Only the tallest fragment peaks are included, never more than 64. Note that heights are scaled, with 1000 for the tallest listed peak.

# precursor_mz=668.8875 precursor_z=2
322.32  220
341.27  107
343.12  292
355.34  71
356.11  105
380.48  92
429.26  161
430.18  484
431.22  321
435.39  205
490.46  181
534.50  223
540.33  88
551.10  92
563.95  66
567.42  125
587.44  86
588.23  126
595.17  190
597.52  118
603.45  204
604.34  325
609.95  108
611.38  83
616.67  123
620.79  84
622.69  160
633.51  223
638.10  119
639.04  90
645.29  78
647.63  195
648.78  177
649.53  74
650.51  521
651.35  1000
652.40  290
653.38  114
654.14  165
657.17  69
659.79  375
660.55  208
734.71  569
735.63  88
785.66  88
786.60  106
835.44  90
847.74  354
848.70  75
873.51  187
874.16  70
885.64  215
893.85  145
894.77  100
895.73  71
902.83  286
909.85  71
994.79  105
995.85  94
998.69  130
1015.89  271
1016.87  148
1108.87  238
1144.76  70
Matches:
1. DLNFISLVLFR, high, 99%
Chemical formula: C64H101N15O16
Theoretical neutral mass: 1335.7551 Da
Bond coverage: 8 of 10
Neutral mass: 1335.760 Da
Residues the ladder does not order: D1-L2, F10-R11
Identified fragments: 322.32 = y2; 435.39 = y3; 490.46 = b4; 534.50 = y4; 603.45 = b5; 647.63 = y5; 659.79 = precursor-H2O^2+; 734.71 = y6; 735.63 = y6 M+1; 785.66 = b7-H2O; 786.60 = b7-NH3; 847.74 = y7; 848.70 = y7 M+1; 885.64 = b8-NH3; 902.83 = b8; 994.79 = y8; 998.69 = b9-NH3; 1015.89 = b9; 1016.87 = b9 M+1; 1108.87 = y9; 1144.76 = b10-H2O

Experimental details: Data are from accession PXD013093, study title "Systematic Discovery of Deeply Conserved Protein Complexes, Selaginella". The biological source of the sample is Selaginella moellendorffii. Conditions of this sample: run type: fraction series; material: green tissue; extract: native protein extract, size exclusion chromatography; fraction: SEC fraction 06. Digestion enzyme: trypsin. Instrument of acquisition: Orbitrap Fusion Lumos. Expect fragment mass errors of up to 0.5 m/z.